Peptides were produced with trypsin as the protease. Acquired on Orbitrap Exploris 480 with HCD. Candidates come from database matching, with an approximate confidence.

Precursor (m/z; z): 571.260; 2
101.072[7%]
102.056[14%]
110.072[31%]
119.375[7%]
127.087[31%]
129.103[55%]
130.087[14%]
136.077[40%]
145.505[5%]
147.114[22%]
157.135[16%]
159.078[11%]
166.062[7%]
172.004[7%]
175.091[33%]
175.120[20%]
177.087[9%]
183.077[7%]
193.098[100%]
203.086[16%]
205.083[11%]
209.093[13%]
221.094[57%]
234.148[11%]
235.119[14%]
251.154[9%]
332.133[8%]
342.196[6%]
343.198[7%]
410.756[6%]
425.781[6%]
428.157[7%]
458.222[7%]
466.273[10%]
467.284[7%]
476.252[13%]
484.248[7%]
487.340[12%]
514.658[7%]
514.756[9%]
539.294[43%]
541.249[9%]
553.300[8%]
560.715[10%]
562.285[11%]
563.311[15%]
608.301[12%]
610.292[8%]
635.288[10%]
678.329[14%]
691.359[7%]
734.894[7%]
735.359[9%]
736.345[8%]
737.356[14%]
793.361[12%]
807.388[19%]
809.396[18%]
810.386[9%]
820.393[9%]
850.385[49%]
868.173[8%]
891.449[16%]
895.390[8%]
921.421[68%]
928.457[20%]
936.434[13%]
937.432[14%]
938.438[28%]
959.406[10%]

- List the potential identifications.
  GYAGDDSLESK
ID confidence: confident

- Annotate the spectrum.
  193.098 a2+
921.421 y9+
221.094 b2+
129.103 y1-H2O+
850.385 y8+
136.077 immonium Y
147.114 y1+
203.086 b2-H2O+
563.311 y5+
130.087 y1-NH3+
102.056 immonium E
678.329 y6+
793.361 y7+
234.148 y2+

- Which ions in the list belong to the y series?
  y1, y2, y5, y6, y7, y8 and y9.

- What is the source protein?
  Aldehyde ferredoxin oxidoreductase (C3Y92_06935, A0A4P6HIK9, Solidesulfovibrio carbinolicus), residues 575 to 585.